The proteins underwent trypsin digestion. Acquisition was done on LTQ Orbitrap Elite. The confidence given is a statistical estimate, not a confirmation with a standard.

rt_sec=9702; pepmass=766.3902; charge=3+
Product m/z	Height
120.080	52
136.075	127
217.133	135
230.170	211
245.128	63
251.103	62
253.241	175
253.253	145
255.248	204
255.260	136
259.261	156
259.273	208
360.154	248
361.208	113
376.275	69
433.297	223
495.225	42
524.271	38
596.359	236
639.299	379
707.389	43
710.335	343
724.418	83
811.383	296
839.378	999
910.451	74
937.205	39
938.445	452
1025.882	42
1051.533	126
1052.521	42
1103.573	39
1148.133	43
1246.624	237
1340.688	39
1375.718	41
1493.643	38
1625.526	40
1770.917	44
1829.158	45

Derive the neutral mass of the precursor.
First m/z − 1.00728, then × 3: 2296.149 Da.

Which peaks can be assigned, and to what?
y1 +K(+229.16) 376.275 | y2 +G 433.297 | y3 +Y 596.359 | y4 +Q 724.418 | y8 1246.624 | b1 +(+229.16)-M 361.208 | b2 +Y 524.271 | b3 +D 639.299 | b4 +A 710.335 | b5 +E 839.378 | b6 +V 938.445 | b7 +I 1051.533 | y4-NH3 707.389 | a5 811.383 | a6 910.451 | int PF-CO 217.133 | int PF 245.128 | int PFD 360.154 | immonium F 120.080 | immonium Y 136.075 | tag ion 230.170

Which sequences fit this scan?
(+229.16)-MYDAEVIPFDYQYGK(+229.16) - confident

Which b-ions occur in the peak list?
b1, b2, b3, b4, b5, b6 and b7.